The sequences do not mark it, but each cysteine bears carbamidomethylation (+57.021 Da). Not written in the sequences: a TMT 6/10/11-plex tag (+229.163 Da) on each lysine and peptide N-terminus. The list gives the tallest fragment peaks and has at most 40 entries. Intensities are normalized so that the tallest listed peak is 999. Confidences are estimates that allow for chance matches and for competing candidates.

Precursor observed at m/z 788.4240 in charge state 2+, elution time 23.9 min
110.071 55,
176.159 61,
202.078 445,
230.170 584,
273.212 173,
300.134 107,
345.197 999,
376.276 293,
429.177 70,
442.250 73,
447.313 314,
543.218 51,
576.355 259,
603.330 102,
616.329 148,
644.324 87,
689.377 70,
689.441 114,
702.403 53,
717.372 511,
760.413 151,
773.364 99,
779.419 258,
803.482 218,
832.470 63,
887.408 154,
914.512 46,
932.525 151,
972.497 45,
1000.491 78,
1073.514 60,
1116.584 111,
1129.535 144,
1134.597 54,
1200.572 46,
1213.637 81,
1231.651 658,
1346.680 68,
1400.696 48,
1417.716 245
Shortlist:
1. DPW(ox)ENIEAK - 90%
Modifications: oxidation on W3
Chemical formula: C65[13C]8H112N14[15N]2O22
Theoretical neutral mass: 1574.8346 Da
Precursor mass error: -0.7 ppm
Matched intensity: 71%
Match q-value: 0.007
Precursor neutral mass: 1574.833 Da
Order not fixed by the main ion series: none
Peak assignments: 376.276 y1, 447.313 y2, 576.355 y3, 689.441 y4, 803.482 y5, 932.525 y6, 1134.597 y7, 1231.651 y8, 616.329 y8++, 345.197 b1, 442.250 b2, 644.324 b3, 773.364 b4, 887.408 b5, 1000.491 b6, 1129.535 b7, 1200.572 b8, 914.512 y6-H2O, 1116.584 y7-H2O, 1213.637 y8-H2O, 972.497 a6, 779.419 parent-H2O++, 300.134 int. PW(ox), 429.177 int. PW(ox)E, 543.218 int. PW(ox)EN, 230.170 intact tag

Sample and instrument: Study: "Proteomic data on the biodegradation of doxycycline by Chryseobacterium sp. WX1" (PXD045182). The origin of the sample is Chryseobacterium sp. P567. The sample: strain: WX1; material: cells; time: 24 h; medium: doxycycline degradation medium. The proteins had been digested by trypsin. Fragmentation was carried out by HCD, with Orbitrap Exploris 480 as the instrument.